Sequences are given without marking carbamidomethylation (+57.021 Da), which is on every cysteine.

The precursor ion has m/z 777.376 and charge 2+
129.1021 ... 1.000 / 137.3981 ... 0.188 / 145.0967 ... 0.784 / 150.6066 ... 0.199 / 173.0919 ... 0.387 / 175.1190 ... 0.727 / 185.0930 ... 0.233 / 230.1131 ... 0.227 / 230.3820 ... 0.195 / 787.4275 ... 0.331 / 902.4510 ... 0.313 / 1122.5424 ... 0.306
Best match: TAGTTGYDALAEIDR (high, 90%)
Modifications: none
Calculated monoisotopic mass: 1552.7369 Da
Bonds covered: 6 of 14
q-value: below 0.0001
Neutral mass: 1552.737 Da
Residues the ladder does not order: T1-A2, G6-Y7, A9-D14
Fragment ions:
- 145.0967: a2
- 173.0919: b2
- 175.1190: y1
- 230.1131: b3
- 787.4275: y7
- 902.4510: y8
- 1122.5424: y10

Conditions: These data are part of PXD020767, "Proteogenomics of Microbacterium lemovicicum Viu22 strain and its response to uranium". This sample is of Microbacterium sp. LEw-1055 origin. Sample conditions: strain: Viu22. The proteins had been digested by trypsin. Tandem mass spectra were obtained on Q Exactive HF.